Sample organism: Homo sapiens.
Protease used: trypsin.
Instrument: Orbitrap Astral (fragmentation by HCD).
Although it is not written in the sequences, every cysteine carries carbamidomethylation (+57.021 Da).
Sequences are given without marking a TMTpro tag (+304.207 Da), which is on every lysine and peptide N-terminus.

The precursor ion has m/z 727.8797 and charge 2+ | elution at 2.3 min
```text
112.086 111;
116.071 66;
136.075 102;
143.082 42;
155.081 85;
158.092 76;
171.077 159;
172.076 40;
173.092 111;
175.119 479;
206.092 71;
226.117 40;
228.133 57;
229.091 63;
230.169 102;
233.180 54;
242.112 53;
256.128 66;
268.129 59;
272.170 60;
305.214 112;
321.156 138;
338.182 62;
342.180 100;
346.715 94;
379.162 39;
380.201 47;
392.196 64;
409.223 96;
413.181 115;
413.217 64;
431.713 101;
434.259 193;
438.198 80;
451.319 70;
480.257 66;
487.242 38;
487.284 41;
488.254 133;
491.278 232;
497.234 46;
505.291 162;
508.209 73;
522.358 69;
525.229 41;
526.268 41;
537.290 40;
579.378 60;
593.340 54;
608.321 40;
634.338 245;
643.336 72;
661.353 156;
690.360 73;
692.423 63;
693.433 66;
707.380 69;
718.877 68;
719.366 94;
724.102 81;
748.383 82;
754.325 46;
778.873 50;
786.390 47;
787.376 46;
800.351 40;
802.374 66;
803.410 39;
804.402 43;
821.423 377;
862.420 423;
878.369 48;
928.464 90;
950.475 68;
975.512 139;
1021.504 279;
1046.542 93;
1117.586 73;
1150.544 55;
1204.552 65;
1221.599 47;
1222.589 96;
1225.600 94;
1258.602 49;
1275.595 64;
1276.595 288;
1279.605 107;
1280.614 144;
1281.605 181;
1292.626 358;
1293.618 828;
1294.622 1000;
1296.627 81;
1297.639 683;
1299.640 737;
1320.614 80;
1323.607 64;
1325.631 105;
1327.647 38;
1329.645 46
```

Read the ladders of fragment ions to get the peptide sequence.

The neutral mass calculated from the precursor m/z 727.8797 and charge 2+ is 1453.745 Da.

y series read C-terminus first; origin at water plus a proton (19.018):
y1 175.119: +156.101 = R
y2 338.182: +163.063 = Y
y3 409.223: +71.041 = A
y4 480.257: +71.034 = A
y5 593.340: +113.083 = L/I
y6 707.380: +114.040 = N
y7 821.423: +114.043 = N
y8 950.475: +129.052 = E
y9 1021.504: +71.029 = A
Delta (MH+ - last y): 433.25 = E with the terminal +304.21

b ladder from the N-terminus, baseline proton = 1.007:
b1 434.259: +433.252 = E with the terminal +304.21
b2 505.291: +71.032 = A
b3 634.338: +129.047 = E
b4 748.383: +114.045 = N
b5 862.420: +114.037 = N
b6 975.512: +113.092 = L/I
b7 1046.542: +71.030 = A
b8 1117.586: +71.044 = A
From the last b ion to the whole peptide (MH+, less water): 319.16 = a gap, perhaps R + Y

Matched peptide: EAENNLAAYR. Calculated mass: 1453.749 Da. The masses do not tell L from I, so that choice is not read from the ladders.

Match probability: 99%
Peak labels: 175.119 y1, 862.420 b5, 821.423 y7, 1021.504 y9, 634.338 b3, 434.259 b1, 505.291 b2, 975.512 b6, 321.156 y2-17, 305.214 intact tag, 112.086 immonium R-17, 136.075 immonium Y, 342.180 internal-NNL, 409.223 y3, 719.366 precursor-17(2+), 1046.542 b7, 748.383 b4, 158.092 y1-17, 1117.586 b8, 690.360 y6-17, 707.380 y6, 950.475 y8, 718.877 precursor-18(2+), 480.257 y4, 413.217 internal-NNLA, 392.196 y3-17, 338.182 y2, 593.340 y5, 804.402 y7-17, 487.284 b2-18